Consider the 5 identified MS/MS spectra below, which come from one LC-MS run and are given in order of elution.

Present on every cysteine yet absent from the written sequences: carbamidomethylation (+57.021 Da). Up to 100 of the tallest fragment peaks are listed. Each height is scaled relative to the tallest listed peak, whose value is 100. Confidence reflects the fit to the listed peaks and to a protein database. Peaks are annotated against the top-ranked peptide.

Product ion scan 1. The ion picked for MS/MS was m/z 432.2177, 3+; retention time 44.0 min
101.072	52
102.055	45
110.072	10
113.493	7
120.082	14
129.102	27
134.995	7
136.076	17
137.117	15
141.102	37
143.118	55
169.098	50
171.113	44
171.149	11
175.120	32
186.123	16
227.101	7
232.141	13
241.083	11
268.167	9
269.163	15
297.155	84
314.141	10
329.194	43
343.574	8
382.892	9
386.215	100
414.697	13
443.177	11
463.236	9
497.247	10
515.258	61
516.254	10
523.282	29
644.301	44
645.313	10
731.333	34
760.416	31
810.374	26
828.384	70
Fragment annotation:
imm. Q	101.072
imm. E	102.055
internal-AP-CO	141.102
a2	143.118
internal-AP	169.098
b2	171.113
y1	175.120
y2	232.141
b3	268.167
internal-PAQ	297.155
y6-NH3(2+)	314.141
y3	329.194
y4	386.215
y8(2+)	414.697
internal-PSEE	443.177
y5-H2O	497.247
y5	515.258
y6	644.301
y7	731.333
y8-H2O	810.374
y8	828.384
Top candidate: VAPAQPSEEGPGR (prob. 0.99)
Mods: none | Calculated monoisotopic mass: 1293.6313 Da | Backbone bonds with an ion: 10 of 12 | Protein's organism: Homo sapiens | Precursor neutral mass: 1293.631 Da

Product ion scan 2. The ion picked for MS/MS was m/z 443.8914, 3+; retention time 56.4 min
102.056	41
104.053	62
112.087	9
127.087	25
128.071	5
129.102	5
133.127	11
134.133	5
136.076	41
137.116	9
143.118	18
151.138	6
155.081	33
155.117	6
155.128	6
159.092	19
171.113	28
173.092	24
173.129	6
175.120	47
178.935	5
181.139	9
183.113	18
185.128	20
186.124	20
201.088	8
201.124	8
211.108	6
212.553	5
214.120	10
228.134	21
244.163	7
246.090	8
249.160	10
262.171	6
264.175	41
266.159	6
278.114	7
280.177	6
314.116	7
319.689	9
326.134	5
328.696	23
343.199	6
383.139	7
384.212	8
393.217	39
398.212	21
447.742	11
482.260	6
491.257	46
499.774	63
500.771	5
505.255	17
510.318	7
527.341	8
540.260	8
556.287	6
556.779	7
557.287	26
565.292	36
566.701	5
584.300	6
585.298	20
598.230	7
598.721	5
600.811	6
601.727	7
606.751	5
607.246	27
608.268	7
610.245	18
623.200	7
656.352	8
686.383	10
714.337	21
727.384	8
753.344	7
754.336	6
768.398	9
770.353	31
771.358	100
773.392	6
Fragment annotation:
a1	102.056
imm. M	104.053
imm. R-NH3	112.087
a2	173.092
y1	175.120
b2	201.088
y4(2+)	264.175
b3-H2O	314.116
y5-H2O(2+)	319.689
y5(2+)	328.696
y6-H2O(2+)	384.212
y6(2+)	393.217
y8-NH3(2+)	491.257
y8(2+)	499.774
y4-NH3	510.318
y4	527.341
y9-H2O(2+)	556.287
y9-NH3(2+)	556.779
y9(2+)	565.292
y10(2+)	600.811
y6-NH3	768.398
Top candidate: EAMNVEEPVRR (prob. 0.99)
Mods: none | Calculated monoisotopic mass: 1328.6507 Da | Backbone bonds with an ion: 7 of 10 | Protein's organism: Homo sapiens | Precursor neutral mass: 1328.652 Da

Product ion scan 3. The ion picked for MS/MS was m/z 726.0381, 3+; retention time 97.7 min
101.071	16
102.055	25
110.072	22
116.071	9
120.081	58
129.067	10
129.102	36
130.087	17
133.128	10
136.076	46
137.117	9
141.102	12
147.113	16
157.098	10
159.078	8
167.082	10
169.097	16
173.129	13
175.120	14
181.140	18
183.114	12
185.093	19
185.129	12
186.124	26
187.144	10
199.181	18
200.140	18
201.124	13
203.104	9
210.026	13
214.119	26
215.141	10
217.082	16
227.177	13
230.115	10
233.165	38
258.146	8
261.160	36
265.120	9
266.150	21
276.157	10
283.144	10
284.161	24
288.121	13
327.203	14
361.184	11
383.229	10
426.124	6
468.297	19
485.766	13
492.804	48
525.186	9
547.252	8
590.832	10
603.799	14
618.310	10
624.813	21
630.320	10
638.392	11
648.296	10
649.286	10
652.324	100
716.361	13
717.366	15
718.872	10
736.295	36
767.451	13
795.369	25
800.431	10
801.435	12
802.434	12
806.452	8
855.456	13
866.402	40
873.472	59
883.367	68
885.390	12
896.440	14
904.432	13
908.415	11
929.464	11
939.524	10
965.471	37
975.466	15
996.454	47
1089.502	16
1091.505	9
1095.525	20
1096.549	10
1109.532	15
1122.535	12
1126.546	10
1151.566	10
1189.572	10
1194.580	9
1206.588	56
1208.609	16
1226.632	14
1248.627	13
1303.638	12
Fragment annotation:
imm. E	102.055
imm. F	120.081
b2(2+)	129.102
y1-NH3	130.087
y1	147.113
y3(2+)	203.104
y2-H2O	258.146
internal-APP	266.150
y2	276.157
internal-SEA	288.121
b9(2+)	485.766
b11(2+)	590.832
y10(2+)	603.799
y11(2+)	652.324
y6	736.295
b7	802.434
b8-H2O	855.456
b8	873.472
y7	883.367
y8	996.454
y9	1109.532
y10-NH3	1189.572
y10	1206.588
y11	1303.638
Top candidate: KKETVSEAPPLLFSDEEEK (prob. 0.99)
Mods: none | Calculated monoisotopic mass: 2175.0947 Da | Backbone bonds with an ion: 11 of 18 | Precursor neutral mass: 2175.092 Da

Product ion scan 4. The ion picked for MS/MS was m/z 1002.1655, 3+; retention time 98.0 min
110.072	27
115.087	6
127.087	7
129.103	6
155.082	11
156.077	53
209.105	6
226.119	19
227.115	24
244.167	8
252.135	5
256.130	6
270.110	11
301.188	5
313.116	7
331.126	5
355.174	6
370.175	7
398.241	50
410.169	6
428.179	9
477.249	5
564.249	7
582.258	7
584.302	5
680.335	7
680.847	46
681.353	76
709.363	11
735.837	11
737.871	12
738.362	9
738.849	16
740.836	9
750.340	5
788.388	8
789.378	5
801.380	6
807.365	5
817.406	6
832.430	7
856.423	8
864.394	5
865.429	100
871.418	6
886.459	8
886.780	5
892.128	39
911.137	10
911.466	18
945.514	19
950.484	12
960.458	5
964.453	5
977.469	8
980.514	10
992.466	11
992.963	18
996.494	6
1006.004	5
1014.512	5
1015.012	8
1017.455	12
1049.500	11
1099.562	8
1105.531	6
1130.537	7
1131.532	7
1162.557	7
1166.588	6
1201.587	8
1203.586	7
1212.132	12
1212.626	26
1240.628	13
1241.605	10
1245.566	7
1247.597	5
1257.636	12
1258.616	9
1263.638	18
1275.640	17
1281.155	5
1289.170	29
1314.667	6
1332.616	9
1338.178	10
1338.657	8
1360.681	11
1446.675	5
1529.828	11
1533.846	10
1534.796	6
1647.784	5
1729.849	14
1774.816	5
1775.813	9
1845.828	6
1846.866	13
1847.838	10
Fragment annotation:
internal-GP-CO	127.087
y1-H2O	129.103
internal-GP	155.082
internal-PQ	226.119
y2	244.167
internal-GPP	252.135
internal-TGP	256.130
y3	301.188
b4-H2O	313.116
b4	331.126
internal-PGTGG	370.175
y4	398.241
b5-H2O	410.169
b5	428.179
internal-PPGPQ	477.249
b7-H2O	564.249
b7	582.258
y6	584.302
y14(2+)	680.847
y7	681.353
y15(2+)	709.363
y16(2+)	737.871
y17(2+)	788.388
b9	807.365
y19-H2O(2+)	856.423
b10	864.394
y19(2+)	865.429
y30(3+)	911.137
y30(3+) iso1	911.466
y21(2+)	950.484
b11-NH3	960.458
b11	977.469
y10	980.514
p-NH3(3+)	996.494
y22-NH3(2+)	1006.004
y22(2+)	1014.512
y22(2+) iso1	1015.012
y24(2+)	1099.562
b12	1105.531
b13	1162.557
y12	1166.588
y26-NH3(2+)	1203.586
y26(2+)	1212.132
y26(2+) iso1	1212.626
y27(2+)	1240.628
b14-H2O	1257.636
b14-NH3	1258.616
y13	1263.638
b14	1275.640
y28(2+)	1289.170
y14	1360.681
y19	1729.849
Top candidate: GDTGPPGPQGLQGLPGTGGPPGENGKPGEPGPK (prob. 0.99)
Mods: none | Calculated monoisotopic mass: 3003.4686 Da | Backbone bonds with an ion: 23 of 32 | Protein's organism: Homo sapiens | Precursor neutral mass: 3003.475 Da

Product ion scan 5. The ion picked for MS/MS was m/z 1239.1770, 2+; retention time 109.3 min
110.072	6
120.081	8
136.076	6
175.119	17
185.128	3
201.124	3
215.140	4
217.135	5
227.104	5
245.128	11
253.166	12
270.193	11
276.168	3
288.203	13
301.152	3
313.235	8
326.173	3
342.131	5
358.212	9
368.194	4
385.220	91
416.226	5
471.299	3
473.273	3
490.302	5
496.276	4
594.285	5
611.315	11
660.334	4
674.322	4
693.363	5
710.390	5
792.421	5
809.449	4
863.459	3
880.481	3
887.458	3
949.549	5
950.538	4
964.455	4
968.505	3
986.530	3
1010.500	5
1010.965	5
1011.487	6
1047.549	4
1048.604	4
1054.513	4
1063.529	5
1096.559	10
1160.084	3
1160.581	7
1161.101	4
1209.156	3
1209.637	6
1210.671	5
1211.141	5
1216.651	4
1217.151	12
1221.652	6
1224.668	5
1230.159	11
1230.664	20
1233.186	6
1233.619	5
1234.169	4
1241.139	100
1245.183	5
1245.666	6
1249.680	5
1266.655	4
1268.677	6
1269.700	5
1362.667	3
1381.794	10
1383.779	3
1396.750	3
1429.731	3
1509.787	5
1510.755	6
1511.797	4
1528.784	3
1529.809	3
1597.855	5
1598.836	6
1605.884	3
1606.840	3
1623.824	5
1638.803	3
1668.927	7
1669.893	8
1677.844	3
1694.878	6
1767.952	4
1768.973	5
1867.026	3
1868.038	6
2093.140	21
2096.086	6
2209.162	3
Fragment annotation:
imm. F	120.081
imm. Y	136.076
y1	175.119
internal-AI	185.128
internal-IT	215.140
internal-PE	227.104
b2-NH3	253.166
b2	270.193
y2	276.168
internal-PEV	326.173
internal-DPE	342.131
b3-NH3	368.194
b3	385.220
y4-NH3	473.273
y4	490.302
internal-PEVVA	496.276
b5-NH3	594.285
b5	611.315
b6-NH3	693.363
b6	710.390
b7-NH3	792.421
b7	809.449
b8-NH3	863.459
b8	880.481
y8	949.549
y9	1048.604
b10	1096.559
b11	1209.637
p-H2O(2+)	1230.159
p-NH3(2+)	1230.664
b12	1266.655
y11	1268.677
y12	1381.794
b13	1429.731
b14-NH3	1511.797
b14	1528.784
y14	1597.855
y15	1668.927
y16	1767.952
y17	1867.026
y17 iso1	1868.038
y19	2093.140
Top candidate: LRDPEVVASELGYVFQAITLTR (prob. 0.99)
Mods: none | Calculated monoisotopic mass: 2476.3326 Da | Backbone bonds with an ion: 14 of 21 | Protein's organism: Homo sapiens | Precursor neutral mass: 2476.339 Da

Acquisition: The sample was sourced from Homo sapiens. Sample conditions: material: cultured cells; method: SILAC triplex (light, medium, heavy), Q Exactive HCD DDA; mixed cell types: embryonic stem cells, embryonic stem cell-derived MSC, bone marrow-derived MSC; extract: cytosolic protein fraction; fraction: 2. Proteins were subjected to digestion with trypsin. Spectra were acquired by HCD fragmentation.